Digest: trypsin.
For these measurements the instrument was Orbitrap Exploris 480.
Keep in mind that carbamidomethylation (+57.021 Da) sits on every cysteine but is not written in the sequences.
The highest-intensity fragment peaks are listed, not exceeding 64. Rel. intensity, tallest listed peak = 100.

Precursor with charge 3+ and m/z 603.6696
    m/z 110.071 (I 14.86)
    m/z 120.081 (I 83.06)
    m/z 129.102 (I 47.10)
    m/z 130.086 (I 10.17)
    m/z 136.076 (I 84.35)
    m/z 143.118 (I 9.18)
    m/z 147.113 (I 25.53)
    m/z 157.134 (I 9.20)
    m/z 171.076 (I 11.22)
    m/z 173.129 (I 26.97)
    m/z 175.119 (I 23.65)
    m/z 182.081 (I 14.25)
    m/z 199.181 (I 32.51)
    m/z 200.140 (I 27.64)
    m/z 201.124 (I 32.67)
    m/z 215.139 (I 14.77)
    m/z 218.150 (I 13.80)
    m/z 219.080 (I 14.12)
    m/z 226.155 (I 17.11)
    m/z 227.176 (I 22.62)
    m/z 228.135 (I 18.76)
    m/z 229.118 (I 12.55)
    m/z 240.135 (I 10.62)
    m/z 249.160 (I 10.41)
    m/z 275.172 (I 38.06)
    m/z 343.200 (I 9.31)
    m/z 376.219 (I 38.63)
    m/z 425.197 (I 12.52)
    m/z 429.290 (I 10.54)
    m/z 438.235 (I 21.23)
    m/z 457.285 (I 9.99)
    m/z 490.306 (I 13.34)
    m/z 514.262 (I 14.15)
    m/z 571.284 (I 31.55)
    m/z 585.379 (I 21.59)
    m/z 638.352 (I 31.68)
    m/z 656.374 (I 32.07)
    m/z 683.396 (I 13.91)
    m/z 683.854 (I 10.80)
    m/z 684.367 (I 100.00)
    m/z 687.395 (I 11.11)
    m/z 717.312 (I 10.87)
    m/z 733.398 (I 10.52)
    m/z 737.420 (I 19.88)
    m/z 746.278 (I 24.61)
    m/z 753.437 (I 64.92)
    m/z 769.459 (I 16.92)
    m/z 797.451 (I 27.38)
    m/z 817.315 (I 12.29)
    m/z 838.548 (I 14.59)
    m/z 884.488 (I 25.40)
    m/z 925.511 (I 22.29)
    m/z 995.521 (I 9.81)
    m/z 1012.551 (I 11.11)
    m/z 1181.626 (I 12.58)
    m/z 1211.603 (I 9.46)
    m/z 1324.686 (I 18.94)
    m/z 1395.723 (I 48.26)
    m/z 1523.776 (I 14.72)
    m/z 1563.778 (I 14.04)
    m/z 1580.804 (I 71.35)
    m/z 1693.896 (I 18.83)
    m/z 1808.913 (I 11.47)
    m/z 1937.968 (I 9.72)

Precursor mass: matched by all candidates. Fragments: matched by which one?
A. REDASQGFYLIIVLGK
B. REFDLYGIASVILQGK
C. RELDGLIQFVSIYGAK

Option C. Matched b and y ions by option: 1 for A, 1 for B and 13 for C.

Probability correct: 0.99
Assignments:
imm F 120.081
y(1)-H2O 129.102
y(1)-NH3 130.086
imm Y 136.076
y(1) 147.113
int. LI-CO 199.181
y(2)-H2O 200.140
y(2)-NH3 201.124
y(2) 218.150
int. LI 227.176
int. LD 229.118
y(3) 275.172
y(4) 438.235
b(4) 514.262
b(5) 571.284
y(6) 638.352
a(6) 656.374
b(6) 684.367
y(7) 737.420
a(7) 769.459
b(7) 797.451
y(8) 884.488
b(8) 925.511
y(9)-NH3 995.521
y(9) 1012.551